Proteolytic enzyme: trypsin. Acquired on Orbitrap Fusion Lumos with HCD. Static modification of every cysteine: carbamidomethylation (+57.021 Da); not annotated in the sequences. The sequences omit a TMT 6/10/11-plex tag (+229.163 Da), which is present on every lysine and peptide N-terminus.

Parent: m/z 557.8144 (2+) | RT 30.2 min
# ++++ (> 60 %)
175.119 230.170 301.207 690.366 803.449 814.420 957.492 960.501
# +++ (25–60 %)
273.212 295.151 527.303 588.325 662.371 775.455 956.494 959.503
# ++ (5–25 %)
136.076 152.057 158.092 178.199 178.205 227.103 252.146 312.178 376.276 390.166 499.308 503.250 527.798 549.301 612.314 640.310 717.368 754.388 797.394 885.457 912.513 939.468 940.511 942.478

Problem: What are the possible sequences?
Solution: APEYLHR
ID confidence: 0.99

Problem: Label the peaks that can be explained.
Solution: 814.420 y6; 690.366 b4; 175.119 y1; 230.170 intact tag; 803.449 b5; 301.207 b1; 527.303 b3; 273.212 a1; 588.325 y4; 775.455 a5; 662.371 a4; 295.151 y2-NH3; 390.166 internal-PEY; 797.394 y6-NH3; 549.301 precursor-NH3^2+; 136.076 imm Y; 227.103 internal-PE; 312.178 y2; 912.513 a6; 158.092 y1-NH3; 640.310 internal-PEYLH; 499.308 a3; 717.368 y5; 503.250 internal-PEYL; 940.511 b6

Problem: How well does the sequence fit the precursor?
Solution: A theoretical m/z of 557.8140 puts the error at +0.8 ppm.

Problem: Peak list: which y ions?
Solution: y1, y2, y4, y5 and y6.

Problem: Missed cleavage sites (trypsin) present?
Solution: Missed cleavages: none.

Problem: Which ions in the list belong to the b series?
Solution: b1, b3, b4, b5 and b6.